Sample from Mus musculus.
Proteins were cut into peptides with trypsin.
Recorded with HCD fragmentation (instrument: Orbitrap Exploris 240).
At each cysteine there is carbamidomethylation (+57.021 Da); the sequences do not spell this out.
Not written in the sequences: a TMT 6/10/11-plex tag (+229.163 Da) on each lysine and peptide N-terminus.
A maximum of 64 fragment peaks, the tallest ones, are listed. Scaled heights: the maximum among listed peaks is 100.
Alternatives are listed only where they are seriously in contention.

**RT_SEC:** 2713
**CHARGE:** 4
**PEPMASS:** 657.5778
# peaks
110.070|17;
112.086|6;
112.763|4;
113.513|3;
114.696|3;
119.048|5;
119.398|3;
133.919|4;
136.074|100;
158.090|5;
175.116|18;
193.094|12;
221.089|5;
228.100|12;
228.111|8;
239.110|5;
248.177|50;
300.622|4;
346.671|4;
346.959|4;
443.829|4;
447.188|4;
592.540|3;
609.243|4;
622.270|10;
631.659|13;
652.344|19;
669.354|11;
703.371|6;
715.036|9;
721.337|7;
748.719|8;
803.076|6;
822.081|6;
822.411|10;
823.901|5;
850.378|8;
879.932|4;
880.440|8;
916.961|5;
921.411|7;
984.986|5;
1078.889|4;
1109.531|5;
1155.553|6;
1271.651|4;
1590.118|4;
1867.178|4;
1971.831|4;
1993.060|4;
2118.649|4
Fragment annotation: 175.116 (y1); 622.270 (y6); 721.337 (y7); 850.378 (y8); 921.411 (y9); 652.344 (y12++); 158.090 (y1-NH3); 879.932 (y17-H2O++); 880.440 (y17-NH3++); 1109.531 (y21-NH3++); 193.094 (GY-CO internal); 221.089 (GY internal); 239.110 (TH internal); 110.070 (H immonium); 112.086 (R-NH3 immonium); 136.074 (Y immonium)
Best candidate: YGYTHLSTGDLLRAEVSSGSER
Chance of being right: 90%
Modifications: only the fixed ones | Bonds covered: 6 of 21 | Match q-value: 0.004 | Protein match: Adenylate kinase isoenzyme 1 (Ak1, Q9R0Y5) | Location: 32-53 | Taxon: Mus musculus | Residues whose order the peaks leave open: Y1-D10, L11-R13, S17-E21